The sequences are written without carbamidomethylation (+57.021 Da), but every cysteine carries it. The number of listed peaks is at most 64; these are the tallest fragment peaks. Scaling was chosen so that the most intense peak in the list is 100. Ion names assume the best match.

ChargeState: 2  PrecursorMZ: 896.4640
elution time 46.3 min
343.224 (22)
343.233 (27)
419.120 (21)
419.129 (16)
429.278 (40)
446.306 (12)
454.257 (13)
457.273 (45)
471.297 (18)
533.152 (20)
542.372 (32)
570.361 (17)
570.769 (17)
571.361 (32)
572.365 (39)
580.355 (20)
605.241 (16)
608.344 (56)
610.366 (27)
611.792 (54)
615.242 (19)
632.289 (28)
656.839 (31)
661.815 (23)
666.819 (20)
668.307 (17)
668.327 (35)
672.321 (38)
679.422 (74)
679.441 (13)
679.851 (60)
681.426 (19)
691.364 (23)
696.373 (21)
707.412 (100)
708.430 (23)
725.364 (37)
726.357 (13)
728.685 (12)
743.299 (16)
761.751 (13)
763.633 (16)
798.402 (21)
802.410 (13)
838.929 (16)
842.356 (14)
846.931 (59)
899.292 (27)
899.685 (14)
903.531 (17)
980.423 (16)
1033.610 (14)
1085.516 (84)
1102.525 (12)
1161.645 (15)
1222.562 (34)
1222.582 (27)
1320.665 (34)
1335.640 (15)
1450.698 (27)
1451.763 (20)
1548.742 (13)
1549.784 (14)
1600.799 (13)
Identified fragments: 343.23 = y3 +VPK; 632.29 = y5 +CE; 1085.52 = y9; 1222.58 = y10 +H; 611.79 = y10 2+; 1335.64 = y11 +L; 668.33 = y11 2+; 798.40 = y13 2+ +LF; 846.93 = y14 2+ +P; 457.27 = b4; 570.36 = b5 +L; 707.41 = b6 +H; 1320.67 = b11; 725.36 = b12 2+ +E; 1548.74 = b13 +V; 454.26 = y4-H2O; 429.28 = a4; 679.42 = a6; 419.12 = internal ECE; 743.30 = internal PLNECE
Peptide candidates:
1) VPLFLHPLNECEVPK 0.99
Elemental formula: C83H130N20O22S | Calculated monoisotopic mass: 1790.9389 Da | Error: -14.2 ppm | Bond coverage: 9 of 14 | Measured neutral mass: 1790.913 Da | Residues the ladder does not order: L3-F4, P7-E10, P14-K15

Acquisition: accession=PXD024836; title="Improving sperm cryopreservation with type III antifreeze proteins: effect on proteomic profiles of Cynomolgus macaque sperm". Experimental condition: organism: Macaca fascicularis; material: sperm. Proteolysis was carried out with trypsin. The spectra were recorded on timsTOF Pro.